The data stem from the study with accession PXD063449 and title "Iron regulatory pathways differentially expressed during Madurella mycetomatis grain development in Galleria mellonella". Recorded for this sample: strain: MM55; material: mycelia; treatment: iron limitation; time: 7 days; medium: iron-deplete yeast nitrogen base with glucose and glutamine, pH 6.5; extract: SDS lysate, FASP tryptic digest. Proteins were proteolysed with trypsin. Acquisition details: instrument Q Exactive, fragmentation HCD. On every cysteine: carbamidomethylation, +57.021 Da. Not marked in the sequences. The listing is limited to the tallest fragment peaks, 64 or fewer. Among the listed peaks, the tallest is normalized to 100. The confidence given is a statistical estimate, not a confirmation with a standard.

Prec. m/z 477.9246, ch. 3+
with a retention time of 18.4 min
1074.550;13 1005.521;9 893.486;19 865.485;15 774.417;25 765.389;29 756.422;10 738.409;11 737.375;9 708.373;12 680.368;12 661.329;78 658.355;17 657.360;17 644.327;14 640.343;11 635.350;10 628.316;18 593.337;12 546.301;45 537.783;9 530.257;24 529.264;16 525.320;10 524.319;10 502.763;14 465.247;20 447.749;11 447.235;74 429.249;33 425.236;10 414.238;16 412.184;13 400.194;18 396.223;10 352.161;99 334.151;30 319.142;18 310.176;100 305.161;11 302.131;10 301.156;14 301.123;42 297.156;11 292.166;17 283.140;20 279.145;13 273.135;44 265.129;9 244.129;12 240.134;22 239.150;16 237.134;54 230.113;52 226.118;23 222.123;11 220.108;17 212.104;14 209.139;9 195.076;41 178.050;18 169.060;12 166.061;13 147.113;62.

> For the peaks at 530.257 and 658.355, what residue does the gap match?
The difference is 128.098, which corresponds to lysine (K), residue mass 128.095.

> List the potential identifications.
TQKGDKIDVHYK
Estimated probability: 99%

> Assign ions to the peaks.
147.113 = y1; 212.104 = b2-H2O; 230.113 = b2; 292.166 = y2-H2O; 310.176 = y2; 352.161 = int. DVH; 414.238 = int. GDKI; 429.249 = int. KGDK; 447.235 = y3; 465.247 = int. IDVH; 529.264 = y9-NH3(2+); 530.257 = b5; 537.783 = y9(2+); 546.301 = y4; 640.343 = b6-H2O; 658.355 = b6; 661.329 = y5; 774.417 = y6; 1074.550 = y9

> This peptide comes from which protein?
peptidylprolyl isomerase (MMYC01_208416, A0A175VU80), residues 38 to 49.

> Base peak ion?
That's y2 at m/z 310.176, in other words the last 2 residues (YK), charge 1+.

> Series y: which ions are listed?
y1, y2, y3, y4, y5, y6 and y9.

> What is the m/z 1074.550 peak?
The peak at m/z 1074.550 comes from y9, that is, the last 9 residues (GDKIDVHYK), charge 1+.